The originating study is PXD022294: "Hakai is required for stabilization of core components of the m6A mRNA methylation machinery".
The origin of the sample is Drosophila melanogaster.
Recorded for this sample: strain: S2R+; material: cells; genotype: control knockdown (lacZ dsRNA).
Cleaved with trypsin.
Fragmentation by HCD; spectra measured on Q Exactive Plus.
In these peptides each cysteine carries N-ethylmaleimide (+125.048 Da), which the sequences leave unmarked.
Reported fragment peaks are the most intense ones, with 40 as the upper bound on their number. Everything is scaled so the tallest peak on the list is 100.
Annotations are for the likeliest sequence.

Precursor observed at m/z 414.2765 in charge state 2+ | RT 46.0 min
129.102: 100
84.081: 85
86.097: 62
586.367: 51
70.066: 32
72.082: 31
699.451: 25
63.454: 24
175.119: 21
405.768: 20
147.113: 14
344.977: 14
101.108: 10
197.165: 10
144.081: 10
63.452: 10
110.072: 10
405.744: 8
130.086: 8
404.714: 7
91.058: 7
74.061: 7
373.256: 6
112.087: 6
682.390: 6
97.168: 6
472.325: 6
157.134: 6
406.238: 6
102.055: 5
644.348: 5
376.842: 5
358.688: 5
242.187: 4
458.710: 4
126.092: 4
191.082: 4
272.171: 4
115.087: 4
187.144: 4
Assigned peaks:
- 175.119: y1
- 373.256: y3
- 472.325: y4
- 586.367: y5
- 699.451: y6
- 242.187: b2
- 101.108: a1
- 405.768: precursor-NH3 2+
- 72.082: V immonium
- 84.081: K-NH3 immonium
- 86.097: L/I immonium
- 112.087: R-NH3 immonium
Putative IDs:
1. KINVVVR (very high, 99%)
Mods: none | Formula: C37H70N12O9 | Calculated monoisotopic mass: 826.5389 Da | Matched intensity: 50% | Backbone bonds with an ion: 5 of 6 | Source protein: Ubiquitin carboxyl-terminal hydrolase 47 (Usp47, Q24574) | Protein's organism: Drosophila melanogaster | Neutral mass: 826.538 Da | Order taken from the database: none